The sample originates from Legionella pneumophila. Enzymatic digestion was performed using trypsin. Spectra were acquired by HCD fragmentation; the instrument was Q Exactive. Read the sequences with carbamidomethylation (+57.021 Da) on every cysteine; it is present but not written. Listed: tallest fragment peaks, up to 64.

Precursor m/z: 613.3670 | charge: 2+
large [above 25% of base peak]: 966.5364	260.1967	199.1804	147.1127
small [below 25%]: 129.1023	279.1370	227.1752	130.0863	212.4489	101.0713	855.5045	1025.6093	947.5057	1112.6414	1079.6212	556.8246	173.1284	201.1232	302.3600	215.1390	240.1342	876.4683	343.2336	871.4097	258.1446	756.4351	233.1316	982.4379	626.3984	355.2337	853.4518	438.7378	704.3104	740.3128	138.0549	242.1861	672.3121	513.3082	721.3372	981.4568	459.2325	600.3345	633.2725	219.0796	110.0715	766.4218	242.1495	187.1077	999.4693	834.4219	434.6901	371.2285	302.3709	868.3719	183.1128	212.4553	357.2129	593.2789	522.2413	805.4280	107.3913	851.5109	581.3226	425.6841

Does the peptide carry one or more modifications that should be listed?
No reportable modification.

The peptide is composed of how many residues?
11 residues long.

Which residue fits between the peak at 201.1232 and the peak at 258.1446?
The distance between the peaks is 57.0214, which fits the residue mass of glycine (G), 57.0215.

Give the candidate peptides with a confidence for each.
LSGIVRPQDIK (99%)

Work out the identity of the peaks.
b9+ 966.5364, y2+ 260.1967, y1+ 147.1127, y1-H2O+ 129.1023, y1-NH3+ 130.0863, imm Q 101.0713, y7+ 855.5045, y9+ 1025.6093, y10+ 1112.6414, b10+ 1079.6212, y10++ 556.8246, a2+ 173.1284, b2+ 201.1232, b3-H2O+ 240.1342, a4+ 343.2336, b3+ 258.1446, y6+ 756.4351, b6+ 626.3984, y2-H2O+ 242.1861, y9++ 513.3082, y5+ 600.3345, b4+ 371.2285, b2-H2O+ 183.1128, y3-H2O+ 357.2129, b8+ 851.5109

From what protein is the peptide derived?
Flagellar L-ring protein (flgH, Q5ZW65), residues 177 to 187.

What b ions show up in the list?
b2, b3, b4, b6, b8, b9 and b10.